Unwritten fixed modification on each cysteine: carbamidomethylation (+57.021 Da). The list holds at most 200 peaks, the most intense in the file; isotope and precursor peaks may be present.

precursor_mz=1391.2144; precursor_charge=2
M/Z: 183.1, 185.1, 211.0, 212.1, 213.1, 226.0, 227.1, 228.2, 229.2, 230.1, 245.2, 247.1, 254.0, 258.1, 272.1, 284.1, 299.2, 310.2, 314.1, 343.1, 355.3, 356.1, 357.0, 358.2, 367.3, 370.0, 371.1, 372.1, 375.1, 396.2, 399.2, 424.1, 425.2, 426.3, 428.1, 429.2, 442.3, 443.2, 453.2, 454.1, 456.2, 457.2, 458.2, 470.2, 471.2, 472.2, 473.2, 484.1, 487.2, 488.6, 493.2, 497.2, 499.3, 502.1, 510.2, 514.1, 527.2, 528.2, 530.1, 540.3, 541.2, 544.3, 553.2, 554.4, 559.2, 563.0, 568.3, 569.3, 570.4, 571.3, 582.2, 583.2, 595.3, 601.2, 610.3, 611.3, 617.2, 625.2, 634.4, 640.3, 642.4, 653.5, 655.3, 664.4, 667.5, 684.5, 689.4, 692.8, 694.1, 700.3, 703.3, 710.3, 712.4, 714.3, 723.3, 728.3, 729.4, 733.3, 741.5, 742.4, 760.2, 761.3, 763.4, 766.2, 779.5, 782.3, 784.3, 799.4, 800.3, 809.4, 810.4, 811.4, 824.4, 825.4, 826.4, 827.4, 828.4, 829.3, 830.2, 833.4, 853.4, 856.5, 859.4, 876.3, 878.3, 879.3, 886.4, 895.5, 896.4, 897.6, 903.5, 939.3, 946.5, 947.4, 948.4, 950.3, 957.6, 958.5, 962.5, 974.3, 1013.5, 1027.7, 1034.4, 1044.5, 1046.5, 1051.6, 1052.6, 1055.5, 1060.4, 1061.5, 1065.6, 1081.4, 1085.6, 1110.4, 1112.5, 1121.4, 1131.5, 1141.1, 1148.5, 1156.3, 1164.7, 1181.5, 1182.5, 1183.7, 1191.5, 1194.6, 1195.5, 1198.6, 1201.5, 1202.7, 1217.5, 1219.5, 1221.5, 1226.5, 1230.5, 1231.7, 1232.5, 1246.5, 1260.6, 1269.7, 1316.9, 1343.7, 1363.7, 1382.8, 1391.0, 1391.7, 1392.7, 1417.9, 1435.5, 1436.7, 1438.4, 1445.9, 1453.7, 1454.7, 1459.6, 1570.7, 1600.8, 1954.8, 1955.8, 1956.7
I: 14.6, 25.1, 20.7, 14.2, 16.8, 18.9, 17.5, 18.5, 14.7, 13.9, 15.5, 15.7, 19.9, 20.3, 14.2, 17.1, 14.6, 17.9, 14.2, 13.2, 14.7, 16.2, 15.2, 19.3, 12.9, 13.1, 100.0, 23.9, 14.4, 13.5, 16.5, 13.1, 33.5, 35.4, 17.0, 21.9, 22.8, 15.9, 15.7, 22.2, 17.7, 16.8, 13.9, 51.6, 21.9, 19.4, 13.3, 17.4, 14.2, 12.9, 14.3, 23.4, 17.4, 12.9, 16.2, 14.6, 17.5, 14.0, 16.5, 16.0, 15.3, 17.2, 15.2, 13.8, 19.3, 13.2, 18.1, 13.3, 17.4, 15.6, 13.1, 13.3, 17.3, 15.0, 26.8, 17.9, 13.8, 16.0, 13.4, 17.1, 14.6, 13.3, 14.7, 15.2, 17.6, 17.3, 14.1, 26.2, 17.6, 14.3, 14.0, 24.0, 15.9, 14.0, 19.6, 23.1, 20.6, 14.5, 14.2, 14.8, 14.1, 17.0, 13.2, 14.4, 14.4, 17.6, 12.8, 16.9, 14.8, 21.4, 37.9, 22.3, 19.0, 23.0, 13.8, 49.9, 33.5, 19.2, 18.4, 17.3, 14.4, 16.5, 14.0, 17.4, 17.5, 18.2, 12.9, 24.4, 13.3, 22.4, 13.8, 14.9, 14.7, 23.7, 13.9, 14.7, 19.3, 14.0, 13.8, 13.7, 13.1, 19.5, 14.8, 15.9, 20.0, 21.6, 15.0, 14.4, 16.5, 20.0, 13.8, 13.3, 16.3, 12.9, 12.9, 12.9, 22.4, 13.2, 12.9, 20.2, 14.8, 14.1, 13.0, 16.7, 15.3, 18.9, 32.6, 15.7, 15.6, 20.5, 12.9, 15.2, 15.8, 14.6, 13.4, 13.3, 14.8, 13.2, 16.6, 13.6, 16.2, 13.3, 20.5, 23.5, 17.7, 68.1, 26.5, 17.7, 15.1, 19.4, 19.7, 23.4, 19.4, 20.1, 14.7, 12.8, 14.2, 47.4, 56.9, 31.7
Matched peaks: 258.1 b2, 343.1 a3, 371.1 b3, 372.1 b3 isotope, 426.3 y4, 470.2 b4, 471.2 b4 isotope, 497.2 y5, 527.2 b5, 610.3 y6, 700.3 a7, 710.3 b7-H2O, 723.3 y7, 728.3 b7, 799.4 a8, 809.4 b8-H2O, 810.4 b8-NH3, 811.4 b8-NH3 isotope, 824.4 y8, 827.4 b8, 828.4 b8 isotope, 895.5 y9, 1110.4 b10, 1181.5 b11, 1182.5 b11 isotope, 1194.6 y12, 1436.7 y14-NH3, 1453.7 y14, 1454.7 y14 isotope, 1459.6 b13, 1570.7 b14-NH3, 1600.8 y15, 1954.8 y18, 1955.8 y18 isotope
Candidates, best first:
1) CPLVGSNVPWAFMQGEIATILAGDVK(+8) (confidence 99%)
Mods: a heavy SILAC label on K26; Formula: C119[13C]6H197N29[15N]2O36S2; Calculated mass: 2780.4121 Da; Backbone bonds with an ion: 17 of 25; Residues whose order the peaks leave open: C1-P2, S6-N7, P9-W10, G15-I17, G23-K26

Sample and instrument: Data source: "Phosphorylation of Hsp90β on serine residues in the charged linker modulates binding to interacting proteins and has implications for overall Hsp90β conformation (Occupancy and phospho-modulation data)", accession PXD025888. Species: Homo sapiens. Source instrument: Orbitrap Fusion. Fragments were measured at unit resolution, so match them within 0.5 m/z.